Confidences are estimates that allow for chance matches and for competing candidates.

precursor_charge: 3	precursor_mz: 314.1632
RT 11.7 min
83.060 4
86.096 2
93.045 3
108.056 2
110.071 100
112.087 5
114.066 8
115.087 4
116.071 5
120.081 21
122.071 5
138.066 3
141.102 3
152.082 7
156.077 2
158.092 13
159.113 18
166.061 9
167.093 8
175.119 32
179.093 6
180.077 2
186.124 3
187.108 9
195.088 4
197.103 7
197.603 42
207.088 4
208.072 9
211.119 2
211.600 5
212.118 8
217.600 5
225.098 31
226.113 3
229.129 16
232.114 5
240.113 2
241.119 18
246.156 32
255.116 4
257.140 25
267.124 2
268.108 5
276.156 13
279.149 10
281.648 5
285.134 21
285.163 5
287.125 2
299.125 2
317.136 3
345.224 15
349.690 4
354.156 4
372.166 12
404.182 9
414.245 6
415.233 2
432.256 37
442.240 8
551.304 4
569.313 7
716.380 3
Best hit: SHFHSVAR - 99%
Modifications: none; Theoretical neutral mass: 939.4675 Da; Share of listed intensity explained: 67%; Bonds covered: 6 of 7; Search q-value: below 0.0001; From protein: Formin FRM1 (FRM1, S8F5G6); Protein positions: 1070-1077; Taxon: Toxoplasma gondii; Neutral mass: 939.468 Da; Residues the ladder does not order: S1-H2
Peak assignments: 110.07 immonium H; 112.09 immonium R-NH3; 120.08 immonium F; 158.09 y1-NH3; 159.11 SV-CO internal; 175.12 y1; 187.11 SV internal; 197.10 a2; 207.09 b2-H2O; 225.10 b2; 229.13 y2-NH3; 246.16 y2; 255.12 b4++; 257.14 HF-CO internal; 276.16 y5-H2O++; 285.13 HF internal; 285.16 y5++; 345.22 y3; 349.69 y6-H2O++; 354.16 b3-H2O; 372.17 b3; 414.25 y4-H2O; 415.23 y4-NH3; 432.26 y4; 551.30 y5-H2O; 569.31 y5; 716.38 y6

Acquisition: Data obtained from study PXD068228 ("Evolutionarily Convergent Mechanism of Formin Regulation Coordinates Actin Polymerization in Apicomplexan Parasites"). The sample was taken from Toxoplasma gondii ME49. The sample was digested using trypsin. Run on Orbitrap Eclipse.